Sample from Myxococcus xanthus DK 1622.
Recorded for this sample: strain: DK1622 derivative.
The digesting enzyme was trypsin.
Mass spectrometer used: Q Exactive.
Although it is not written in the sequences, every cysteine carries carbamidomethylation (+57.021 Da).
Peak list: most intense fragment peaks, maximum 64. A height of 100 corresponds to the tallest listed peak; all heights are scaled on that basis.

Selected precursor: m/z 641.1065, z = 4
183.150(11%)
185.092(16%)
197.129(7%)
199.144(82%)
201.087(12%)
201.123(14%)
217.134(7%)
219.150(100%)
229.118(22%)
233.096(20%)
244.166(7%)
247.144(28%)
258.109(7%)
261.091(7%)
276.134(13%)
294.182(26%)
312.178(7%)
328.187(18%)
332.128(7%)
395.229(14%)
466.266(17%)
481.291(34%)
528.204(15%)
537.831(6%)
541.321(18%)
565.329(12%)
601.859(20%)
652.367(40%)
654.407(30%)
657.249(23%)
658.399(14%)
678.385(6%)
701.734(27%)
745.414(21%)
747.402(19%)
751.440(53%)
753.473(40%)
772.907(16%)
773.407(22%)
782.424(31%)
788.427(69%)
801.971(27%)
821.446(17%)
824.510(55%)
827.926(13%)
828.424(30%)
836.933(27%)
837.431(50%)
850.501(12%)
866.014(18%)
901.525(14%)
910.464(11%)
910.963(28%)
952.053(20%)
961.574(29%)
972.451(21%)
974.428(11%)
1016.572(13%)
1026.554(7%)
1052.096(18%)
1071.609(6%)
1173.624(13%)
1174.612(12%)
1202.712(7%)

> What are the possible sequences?
1. VVEMAETAKTWLGALHAVLTKHR, high

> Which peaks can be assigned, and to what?
b2 199.144, internal AE 201.087, internal VE-CO 201.123, internal VE 229.118, internal EM-CO 233.096, internal EM 261.091, y2 312.178, b3 328.187, internal EMA 332.128, y8++ 481.291, y9++ 537.831, y4 541.321, y11++ 601.859, y5 654.407, y12++ 658.399, y19+++ 701.734, y20+++ 745.414, y13++ 751.440, y6 753.473, y21+++ 788.427, y14++ 801.971, y22+++ 821.446, y7 824.510, y15++ 866.014, y16++ 901.525, y17++ 952.053, y8 961.574, y18++ 1016.572, y19++ 1052.096, y21-NH3++ 1173.624, y11 1202.712

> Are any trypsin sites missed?
The missed-cleavage count is 2, with no cut after K9 and K21.